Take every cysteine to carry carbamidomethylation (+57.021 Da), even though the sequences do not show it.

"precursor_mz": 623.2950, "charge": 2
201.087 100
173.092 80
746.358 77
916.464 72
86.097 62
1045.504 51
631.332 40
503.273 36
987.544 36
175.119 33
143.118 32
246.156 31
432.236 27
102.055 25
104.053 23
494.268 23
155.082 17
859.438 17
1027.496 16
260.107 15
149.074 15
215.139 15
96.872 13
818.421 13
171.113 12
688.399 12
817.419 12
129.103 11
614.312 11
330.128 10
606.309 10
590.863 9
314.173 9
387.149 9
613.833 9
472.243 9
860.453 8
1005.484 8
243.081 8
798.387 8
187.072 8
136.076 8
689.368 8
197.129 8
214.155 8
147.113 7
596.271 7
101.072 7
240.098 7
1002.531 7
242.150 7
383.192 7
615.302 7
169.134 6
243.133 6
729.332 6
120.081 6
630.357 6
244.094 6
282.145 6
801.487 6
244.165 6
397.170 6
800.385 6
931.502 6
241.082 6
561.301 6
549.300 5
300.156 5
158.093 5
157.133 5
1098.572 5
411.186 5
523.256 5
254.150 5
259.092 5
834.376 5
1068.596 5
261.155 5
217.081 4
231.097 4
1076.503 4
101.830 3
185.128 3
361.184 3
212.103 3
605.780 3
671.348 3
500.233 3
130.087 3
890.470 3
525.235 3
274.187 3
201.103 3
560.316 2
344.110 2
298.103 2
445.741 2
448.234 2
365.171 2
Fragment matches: y1 +R (175.119); y2 +A (246.156); y3 +W (432.236); y4 +A (503.273); y5 +Q (631.332); y6 +D (746.358); y7 +L (859.438); y8 +G (916.464); y9 +E (1045.504); y9++ (523.256); b2 +AE (201.087); b3 +E (330.128); b4 +G (387.149); b5 +L (500.233); y1-NH3 (158.093); y6-NH3 (729.332); y6-NH3++ (365.171); y9-H2O (1027.496); a2 (173.092); a5 (472.243); int GL-CO (143.118); int GL (171.113); int EG (187.072); int EE-CO (231.097); int EE-H2O (241.082); int DQ (244.094); int EE (259.092); int EGL-H2O (282.145); int EGL (300.156); imm(L/I) (86.097); imm(Q) (101.072); imm(E) (102.055)
Best hit: AEEGLDQAWAR
Estimated confidence: 99%
Precursor error: -2.5 ppm | Neutral mass: 1244.575 Da | Specificity: one end was not made by the enzyme

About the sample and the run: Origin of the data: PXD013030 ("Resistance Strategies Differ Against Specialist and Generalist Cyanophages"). Sample details: organism: Synechococcus; treatment: cyanophage infection. The proteins were cleaved with trypsin. The instrument in this experiment was Q Exactive; ions were fragmented by HCD.